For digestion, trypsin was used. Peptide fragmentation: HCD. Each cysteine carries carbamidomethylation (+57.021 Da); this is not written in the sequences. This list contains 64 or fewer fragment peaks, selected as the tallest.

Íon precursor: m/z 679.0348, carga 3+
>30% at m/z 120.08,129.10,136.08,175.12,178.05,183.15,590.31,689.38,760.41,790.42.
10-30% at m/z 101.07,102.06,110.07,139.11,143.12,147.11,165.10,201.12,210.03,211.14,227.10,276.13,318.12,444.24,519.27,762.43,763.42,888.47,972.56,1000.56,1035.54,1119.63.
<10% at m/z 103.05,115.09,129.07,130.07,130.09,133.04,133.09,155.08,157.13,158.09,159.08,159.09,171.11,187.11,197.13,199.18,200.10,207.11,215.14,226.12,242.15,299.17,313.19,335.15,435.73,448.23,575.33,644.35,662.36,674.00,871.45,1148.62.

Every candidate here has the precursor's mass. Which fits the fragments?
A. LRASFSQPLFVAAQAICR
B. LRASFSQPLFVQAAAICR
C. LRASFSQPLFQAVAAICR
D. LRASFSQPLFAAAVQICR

Answer: C
Count of matched b and y ions: 12 for A, 13 for B, 15 for C and 11 for D.

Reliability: 0.99
Assigned peaks: 101.07 = Imm-Q | 120.08 = Imm-F | 133.04 = Imm-C(cam) | 143.12 = AV-CO internal | 158.09 = y1-NH3 | 159.08 = AS internal | 171.11 = AV internal | 175.12 = y1 | 183.15 = PL-CO internal | 200.10 = QA internal | 211.14 = PL internal | 226.12 = QP internal | 242.15 = AVA internal | 276.13 = FQ internal | 299.17 = QAV internal | 313.19 = AVAA internal | 318.12 = y2-NH3 | 335.15 = y2 | 435.73 = b8-NH3^2 | 444.24 = b8^2 | 448.23 = y3 | 519.27 = y4 | 575.33 = b5 | 590.31 = y5 | 644.35 = b6-H2O | 662.36 = b6 | 689.38 = y6 | 760.41 = y7 | 762.43 = a7 | 790.42 = b7 | 871.45 = y8-NH3 | 888.47 = y8 | 972.56 = a9 | 1000.56 = b9 | 1035.54 = y9 | 1148.62 = y10